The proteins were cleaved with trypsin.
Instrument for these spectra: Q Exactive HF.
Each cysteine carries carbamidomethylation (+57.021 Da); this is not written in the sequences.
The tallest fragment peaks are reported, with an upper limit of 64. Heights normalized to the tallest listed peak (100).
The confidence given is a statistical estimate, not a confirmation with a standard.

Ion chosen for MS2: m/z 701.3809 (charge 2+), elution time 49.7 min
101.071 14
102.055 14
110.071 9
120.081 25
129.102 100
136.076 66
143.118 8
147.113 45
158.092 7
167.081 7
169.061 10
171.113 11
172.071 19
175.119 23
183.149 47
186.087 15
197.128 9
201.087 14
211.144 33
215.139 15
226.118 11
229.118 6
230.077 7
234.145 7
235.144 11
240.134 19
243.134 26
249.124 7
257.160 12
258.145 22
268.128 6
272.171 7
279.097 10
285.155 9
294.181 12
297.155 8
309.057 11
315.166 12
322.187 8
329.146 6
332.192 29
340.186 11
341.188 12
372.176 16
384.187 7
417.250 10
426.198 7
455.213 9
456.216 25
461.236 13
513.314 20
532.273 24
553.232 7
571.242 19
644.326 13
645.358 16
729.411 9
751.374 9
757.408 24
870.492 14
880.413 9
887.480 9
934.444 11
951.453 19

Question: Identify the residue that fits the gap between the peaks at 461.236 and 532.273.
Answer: The difference is 71.037, which corresponds to alanine (A), residue mass 71.037.

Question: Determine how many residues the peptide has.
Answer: The peptide is 13 residues long.

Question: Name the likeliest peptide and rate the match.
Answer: KGSLEEIIAEGQK
Chance of being right: 99%

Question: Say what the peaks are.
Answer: {"y1-18": 129.102, "y1": 147.113, "y3": 332.192, "y5": 532.273, "b7": 757.408, "y2-17": 258.145, "internal LEE": 372.176, "y6": 645.358, "b8": 870.492, "immonium E": 102.055, "immonium Q": 101.071, "y4": 461.236, "b6": 644.326, "y3-17": 315.166, "y2-18": 257.160, "a7": 729.411, "y8": 887.480}

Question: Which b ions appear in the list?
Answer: b6, b7 and b8.

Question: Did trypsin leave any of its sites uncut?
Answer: Missed after K1; count 1.